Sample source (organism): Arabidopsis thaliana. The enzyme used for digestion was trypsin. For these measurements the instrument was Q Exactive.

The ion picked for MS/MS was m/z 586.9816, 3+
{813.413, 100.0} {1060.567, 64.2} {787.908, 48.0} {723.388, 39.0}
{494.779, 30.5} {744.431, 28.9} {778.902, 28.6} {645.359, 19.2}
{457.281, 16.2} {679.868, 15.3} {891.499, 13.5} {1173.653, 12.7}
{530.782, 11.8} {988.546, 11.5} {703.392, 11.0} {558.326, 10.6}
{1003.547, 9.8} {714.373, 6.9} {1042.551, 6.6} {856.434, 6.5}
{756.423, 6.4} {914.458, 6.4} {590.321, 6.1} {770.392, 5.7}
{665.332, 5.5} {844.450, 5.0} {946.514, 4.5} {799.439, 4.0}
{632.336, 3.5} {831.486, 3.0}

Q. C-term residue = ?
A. Lysine [K].

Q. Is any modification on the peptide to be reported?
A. Nope.

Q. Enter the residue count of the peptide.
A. Residue count: 17.

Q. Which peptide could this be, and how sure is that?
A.
  ALESANLGGDKLNTIDK (99%)

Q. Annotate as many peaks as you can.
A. b9 (813.413), y10 (1060.567), y15^2 (787.908), y14^2 (723.388), y15-H2O^2 (778.902), internal-KLNT (457.281), y13^2 (679.868), y11 (1173.653), y10^2 (530.782), y6 (703.392), y9 (1003.547), y14-H2O^2 (714.373), y10-H2O (1042.551), y5 (590.321), y16^2 (844.450), y8 (946.514), y7 (831.486)
Probably mixed in: VSPFVSPGVASK, charge 2, m/z 587.83; its peaks: y6 (558.326), y7 (645.359), y8 (744.431), y9 (891.499), y10 (988.546)